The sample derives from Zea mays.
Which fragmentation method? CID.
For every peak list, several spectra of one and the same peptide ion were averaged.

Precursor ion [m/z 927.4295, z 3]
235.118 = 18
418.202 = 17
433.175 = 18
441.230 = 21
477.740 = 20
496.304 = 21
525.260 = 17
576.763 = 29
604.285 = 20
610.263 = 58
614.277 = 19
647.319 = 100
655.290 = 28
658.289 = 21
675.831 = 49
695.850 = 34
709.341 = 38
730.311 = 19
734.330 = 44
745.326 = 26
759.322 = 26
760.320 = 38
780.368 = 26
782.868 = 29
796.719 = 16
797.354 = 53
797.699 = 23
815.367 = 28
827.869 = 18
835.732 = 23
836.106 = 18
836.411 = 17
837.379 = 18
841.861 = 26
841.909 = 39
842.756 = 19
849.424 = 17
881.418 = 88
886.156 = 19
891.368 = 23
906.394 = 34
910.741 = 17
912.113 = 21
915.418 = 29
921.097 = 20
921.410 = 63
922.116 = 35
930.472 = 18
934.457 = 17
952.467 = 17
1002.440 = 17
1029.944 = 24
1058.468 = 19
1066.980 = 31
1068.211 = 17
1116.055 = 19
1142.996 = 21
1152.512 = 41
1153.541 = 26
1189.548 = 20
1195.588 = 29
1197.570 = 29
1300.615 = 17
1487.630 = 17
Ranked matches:
* RTEGGEEFVFYDGPPFATGLPHYGH 0.90
Molecular formula: C129H174N32O38
Monoisotopic mass: 2779.2667 Da
Explained intensity: 40%
Bond coverage: 11 of 24
Residues whose order the peaks leave open: R1-E3, G4-E7, V9-F10, P14-F16, G19-L20, P21-H25
What each peak is:
433.175,internal YDGP
441.230,y8++
576.763,b10++
610.263,y5
647.319,y12++
658.289,b11++
675.831,y13++
759.322,b7
780.368,y7
881.418,y8
906.394,b8
921.410,parent-H2O+++
934.457,y9-H2O
952.467,y9
1002.440,y18-H2O++
1066.980,y19-H2O++
1152.512,b10
1197.570,y22++
1487.630,b13